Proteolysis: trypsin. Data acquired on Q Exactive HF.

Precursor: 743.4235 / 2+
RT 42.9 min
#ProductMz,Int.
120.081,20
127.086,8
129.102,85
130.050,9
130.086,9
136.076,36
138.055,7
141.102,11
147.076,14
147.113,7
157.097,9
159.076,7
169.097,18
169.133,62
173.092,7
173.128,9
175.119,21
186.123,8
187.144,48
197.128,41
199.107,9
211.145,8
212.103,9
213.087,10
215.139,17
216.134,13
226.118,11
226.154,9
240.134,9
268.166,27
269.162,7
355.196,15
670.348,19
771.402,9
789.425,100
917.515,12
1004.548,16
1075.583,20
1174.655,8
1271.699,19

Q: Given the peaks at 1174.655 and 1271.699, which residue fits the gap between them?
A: The peaks are 97.044 apart, matching proline (P) with residue mass 97.053.

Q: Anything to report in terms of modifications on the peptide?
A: None to report.

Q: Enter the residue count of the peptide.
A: The peptide has 14 residues.

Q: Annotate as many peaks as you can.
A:
y1+ +R	175.119
y7+	789.425
y8+ +K	917.515
y9+ +S	1004.548
y10+ +A	1075.583
y11+ +V	1174.655
y12+ +P	1271.699
b2+ +TL	215.139
y7-H2O+	771.402
b2-H2O+	197.128
a2+	187.144
int(PA-CO)	141.102
int(AS)	159.076
int(PA)	169.097
int(TP)	199.107
int(LP)	211.145
int(SK)	216.134
int(KP)	226.154
int(PVA)	268.166
int(PVAS)	355.196
F immonium	120.081

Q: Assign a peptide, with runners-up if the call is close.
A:
#1 TLPVASKPAFTPTR: firm

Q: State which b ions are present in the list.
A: b2.

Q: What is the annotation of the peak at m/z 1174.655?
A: m/z 1174.655 is due to y11+, that is, the last 11 residues (VASKPAFTPTR), charge 1+.

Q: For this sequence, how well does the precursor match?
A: The theoretical m/z is 743.4248, which gives an error of -1.8 ppm.

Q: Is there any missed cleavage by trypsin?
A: Zero.